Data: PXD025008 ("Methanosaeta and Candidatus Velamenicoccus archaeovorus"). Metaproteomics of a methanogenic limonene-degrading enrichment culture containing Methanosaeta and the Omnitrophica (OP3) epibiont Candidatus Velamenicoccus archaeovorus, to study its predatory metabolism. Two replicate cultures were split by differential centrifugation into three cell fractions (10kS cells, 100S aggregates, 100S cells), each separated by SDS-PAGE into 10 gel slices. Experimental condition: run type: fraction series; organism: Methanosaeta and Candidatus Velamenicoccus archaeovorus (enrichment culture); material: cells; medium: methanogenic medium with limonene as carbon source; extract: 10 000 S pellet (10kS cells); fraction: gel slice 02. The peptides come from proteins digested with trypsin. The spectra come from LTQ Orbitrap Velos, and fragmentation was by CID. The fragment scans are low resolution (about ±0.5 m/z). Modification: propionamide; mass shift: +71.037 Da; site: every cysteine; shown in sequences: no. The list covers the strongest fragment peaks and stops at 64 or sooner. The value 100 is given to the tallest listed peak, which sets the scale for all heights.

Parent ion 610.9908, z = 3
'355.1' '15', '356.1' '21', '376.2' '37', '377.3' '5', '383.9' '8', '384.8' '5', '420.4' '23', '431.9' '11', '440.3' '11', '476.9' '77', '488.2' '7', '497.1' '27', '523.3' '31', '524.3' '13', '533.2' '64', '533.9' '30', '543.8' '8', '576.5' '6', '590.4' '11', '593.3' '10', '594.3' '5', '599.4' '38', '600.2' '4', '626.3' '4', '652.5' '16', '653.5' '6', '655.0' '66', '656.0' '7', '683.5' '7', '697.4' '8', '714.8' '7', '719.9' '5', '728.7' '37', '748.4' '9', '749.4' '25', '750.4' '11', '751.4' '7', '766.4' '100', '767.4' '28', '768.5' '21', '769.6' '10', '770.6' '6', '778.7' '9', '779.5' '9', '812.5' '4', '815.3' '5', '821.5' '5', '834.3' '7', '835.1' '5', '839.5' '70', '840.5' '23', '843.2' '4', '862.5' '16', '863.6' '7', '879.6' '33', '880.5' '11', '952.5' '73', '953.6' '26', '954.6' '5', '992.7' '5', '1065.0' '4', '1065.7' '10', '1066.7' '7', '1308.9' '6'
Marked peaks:
376.2: y3
377.3: y3 isotope
383.9: y6(2+)
420.4: b9(2+)
440.3: y7(2+)
476.9: b10(2+)
497.1: y8(2+) or b5
523.3: y4
524.3: y4 isotope
533.2: b11(2+)
590.4: b12(2+)
626.3: b6
652.5: y5
653.5: y5 isotope
655.0: b13(2+)
697.4: b7
728.7: b14(2+)
748.4: y6-18
749.4: y6-17
750.4: y6-17 isotope
766.4: y6
767.4: y6 isotope
821.5: b9-18
839.5: b9
840.5: b9 isotope
843.2: b16(2+)
862.5: y7-17
863.6: y7-17 isotope
879.6: y7
880.5: y7 isotope
952.5: b10
953.6: b10 isotope
992.7: y8
1065.7: b11
1066.7: b11 isotope
1308.9: b13
Top hit: SPQAIEAAALLNEFTQK
Confidence: 99%
Mods: none | Monoisotopic mass: 1829.9523 Da | Mass error: -1.0 ppm | Share of listed intensity explained: 77% | Measured neutral mass: 1829.951 Da | Order not shown by the fragments: S1-E6, T15-Q16